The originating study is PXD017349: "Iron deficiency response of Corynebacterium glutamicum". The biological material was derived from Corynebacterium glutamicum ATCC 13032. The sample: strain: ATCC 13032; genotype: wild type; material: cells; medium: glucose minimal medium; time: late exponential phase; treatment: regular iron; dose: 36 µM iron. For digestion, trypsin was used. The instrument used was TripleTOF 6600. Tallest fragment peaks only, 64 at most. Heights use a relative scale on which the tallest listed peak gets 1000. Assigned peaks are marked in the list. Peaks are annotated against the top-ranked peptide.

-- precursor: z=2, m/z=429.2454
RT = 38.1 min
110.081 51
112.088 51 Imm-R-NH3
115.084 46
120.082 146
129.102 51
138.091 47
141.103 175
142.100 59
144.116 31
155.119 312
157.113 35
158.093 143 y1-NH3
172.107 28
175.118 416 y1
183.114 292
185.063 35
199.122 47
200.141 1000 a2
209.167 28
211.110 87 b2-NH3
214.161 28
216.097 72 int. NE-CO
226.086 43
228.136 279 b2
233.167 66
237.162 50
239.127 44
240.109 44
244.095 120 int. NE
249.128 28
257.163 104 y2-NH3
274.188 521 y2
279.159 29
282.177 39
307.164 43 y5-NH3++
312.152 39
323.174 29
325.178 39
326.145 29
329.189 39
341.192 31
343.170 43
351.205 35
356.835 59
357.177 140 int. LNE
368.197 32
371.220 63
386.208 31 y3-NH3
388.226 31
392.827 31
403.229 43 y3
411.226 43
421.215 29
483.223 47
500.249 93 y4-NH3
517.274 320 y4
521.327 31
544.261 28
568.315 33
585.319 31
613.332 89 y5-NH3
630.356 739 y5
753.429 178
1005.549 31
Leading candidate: NILNEVR
Estimated confidence: high
PTMs: none | Monoisotopic mass: 856.4767 Da | Matched intensity: 61% | Bonds covered: 5 of 6 | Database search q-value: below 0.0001 | Protein match: Transcriptional regulators (Cgl2527, Q8NMP1) | Residues: 237-243 | Precursor neutral mass: 856.476 Da | Order not shown by the fragments: N1-I2